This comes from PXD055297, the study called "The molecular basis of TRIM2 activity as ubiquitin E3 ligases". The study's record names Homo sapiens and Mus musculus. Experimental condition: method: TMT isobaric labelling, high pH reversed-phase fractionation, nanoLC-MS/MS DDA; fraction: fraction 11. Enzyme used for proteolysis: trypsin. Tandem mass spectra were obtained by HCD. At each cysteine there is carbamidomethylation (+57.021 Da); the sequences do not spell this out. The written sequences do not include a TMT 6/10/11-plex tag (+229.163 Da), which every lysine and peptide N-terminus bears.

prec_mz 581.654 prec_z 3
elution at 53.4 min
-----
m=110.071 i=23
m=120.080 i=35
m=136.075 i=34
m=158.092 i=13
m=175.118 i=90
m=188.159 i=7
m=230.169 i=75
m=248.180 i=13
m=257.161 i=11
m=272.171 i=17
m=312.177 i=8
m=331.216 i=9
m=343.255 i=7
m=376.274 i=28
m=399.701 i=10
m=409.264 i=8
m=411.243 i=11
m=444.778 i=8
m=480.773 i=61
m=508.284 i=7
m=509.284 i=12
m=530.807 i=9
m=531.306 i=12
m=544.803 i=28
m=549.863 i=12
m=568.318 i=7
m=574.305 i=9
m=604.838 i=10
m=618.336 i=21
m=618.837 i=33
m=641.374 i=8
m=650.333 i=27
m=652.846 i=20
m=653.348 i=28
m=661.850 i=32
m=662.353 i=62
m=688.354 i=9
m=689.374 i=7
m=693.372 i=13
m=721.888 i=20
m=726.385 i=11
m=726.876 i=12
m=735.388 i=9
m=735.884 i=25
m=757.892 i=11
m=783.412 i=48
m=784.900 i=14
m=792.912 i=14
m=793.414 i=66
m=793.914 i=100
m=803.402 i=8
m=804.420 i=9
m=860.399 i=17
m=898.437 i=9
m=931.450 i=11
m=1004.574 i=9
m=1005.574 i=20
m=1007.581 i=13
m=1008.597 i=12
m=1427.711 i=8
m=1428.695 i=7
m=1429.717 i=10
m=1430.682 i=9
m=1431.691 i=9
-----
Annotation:
m/z 175.118: y1
m/z 508.284: y4
m/z 726.385: y6
m/z 783.412: y7
m/z 898.437: y8
m/z 480.773: b4(2+)
m/z 509.284: b5(2+)
m/z 544.803: b6(2+)
m/z 618.336: b7(2+)
m/z 661.850: b8(2+)
m/z 735.388: b9(2+)
m/z 158.092: y1-NH3
m/z 257.161: y2-NH3
m/z 652.846: b8-H2O(2+)
m/z 726.876: b9-NH3(2+)
m/z 331.216: a1
m/z 120.080: immonium F
m/z 230.169: tag ion
m/z 653.348: b8-H2O(2+)+i
First choice: EKEDGAFSFVR
Confidence: 0.99
Modifications: only the fixed ones
Chemical formula: C73[13C]8H125N17[15N]2O23
Matched intensity: 40%
Bonds covered: 8 of 10
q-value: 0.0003
Precursor neutral mass: 1741.940 Da
Order not shown by the fragments: E1-E3